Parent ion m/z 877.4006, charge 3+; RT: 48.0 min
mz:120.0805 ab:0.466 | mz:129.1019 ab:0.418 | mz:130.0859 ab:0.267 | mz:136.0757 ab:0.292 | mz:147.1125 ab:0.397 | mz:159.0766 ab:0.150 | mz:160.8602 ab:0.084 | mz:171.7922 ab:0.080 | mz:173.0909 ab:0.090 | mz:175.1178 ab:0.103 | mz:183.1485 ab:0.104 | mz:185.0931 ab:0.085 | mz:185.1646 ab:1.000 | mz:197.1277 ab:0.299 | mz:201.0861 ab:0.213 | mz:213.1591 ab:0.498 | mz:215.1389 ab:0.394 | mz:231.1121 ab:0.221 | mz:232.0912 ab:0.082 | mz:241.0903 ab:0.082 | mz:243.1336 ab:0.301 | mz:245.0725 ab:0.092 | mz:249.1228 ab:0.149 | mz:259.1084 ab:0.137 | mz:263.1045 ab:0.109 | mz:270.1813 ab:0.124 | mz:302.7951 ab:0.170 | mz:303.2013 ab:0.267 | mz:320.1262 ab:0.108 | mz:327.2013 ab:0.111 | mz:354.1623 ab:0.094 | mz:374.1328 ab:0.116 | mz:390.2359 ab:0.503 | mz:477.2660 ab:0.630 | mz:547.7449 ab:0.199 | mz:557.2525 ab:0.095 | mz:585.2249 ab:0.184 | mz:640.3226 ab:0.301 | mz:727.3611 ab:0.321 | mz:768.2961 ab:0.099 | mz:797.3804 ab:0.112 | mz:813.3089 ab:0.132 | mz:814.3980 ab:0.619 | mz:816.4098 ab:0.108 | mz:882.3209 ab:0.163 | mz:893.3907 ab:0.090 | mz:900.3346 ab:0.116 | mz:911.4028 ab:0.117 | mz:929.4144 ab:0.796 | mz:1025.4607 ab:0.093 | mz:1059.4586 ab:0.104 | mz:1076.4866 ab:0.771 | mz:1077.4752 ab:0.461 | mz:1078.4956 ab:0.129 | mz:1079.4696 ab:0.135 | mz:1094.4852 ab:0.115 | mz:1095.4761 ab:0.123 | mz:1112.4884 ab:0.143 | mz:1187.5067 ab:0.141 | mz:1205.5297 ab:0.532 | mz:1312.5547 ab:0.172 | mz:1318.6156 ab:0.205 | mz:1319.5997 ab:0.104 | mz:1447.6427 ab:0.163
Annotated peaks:
185.1646	a2
929.4144	y9
1076.4866	y10
477.2660	y5
814.3980	y8
1205.5297	y11
390.2359	y4
213.1591	b2
120.0805	immonium F
129.1019	y1-H2O
147.1125	y1
215.1389	internal-EI-CO
727.3611	y7
640.3226	y6
243.1336	internal-EI
136.0757	immonium Y
130.0859	y1-NH3
303.2013	y3
201.0861	internal-AE
1318.6156	y12
1312.5547	b15
1447.6427	y13
159.0766	internal-SA
1112.4884	b13
1187.5067	y11-H2O
270.1813	b3
1095.4761	b13-NH3
911.4028	y9-H2O
374.1328	internal-SGND
1094.4852	b13-H2O
797.3804	b9
327.2013	b4
263.1045	internal-FD
1059.4586	y10-NH3
1025.4607	b12
173.0909	internal-AE-CO
185.0931	internal-PS
232.0912	internal-SSG
Possible peptides: {"LVGGPSGNDGGNSAEIEFDSSYSSGVK": "confident"}
Mods: none | Elemental formula: C110H168N30O45 | Theoretical neutral mass: 2629.1780 Da | Matched intensity: 75% | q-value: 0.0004 | Specificity: one end was not made by the enzyme | Order not shown by the fragments: L1-V2, P5-D9, G10-N12, G25-V26

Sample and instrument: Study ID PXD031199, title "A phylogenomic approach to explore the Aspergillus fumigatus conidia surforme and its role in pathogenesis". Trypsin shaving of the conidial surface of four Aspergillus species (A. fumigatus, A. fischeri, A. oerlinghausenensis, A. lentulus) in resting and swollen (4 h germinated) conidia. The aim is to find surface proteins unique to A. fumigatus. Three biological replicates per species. Recorded for this sample: material: conidial surface peptides (trypsin shaving); medium: potato dextrose agar. Digested with trypsin. The instrument used was Q Exactive HF.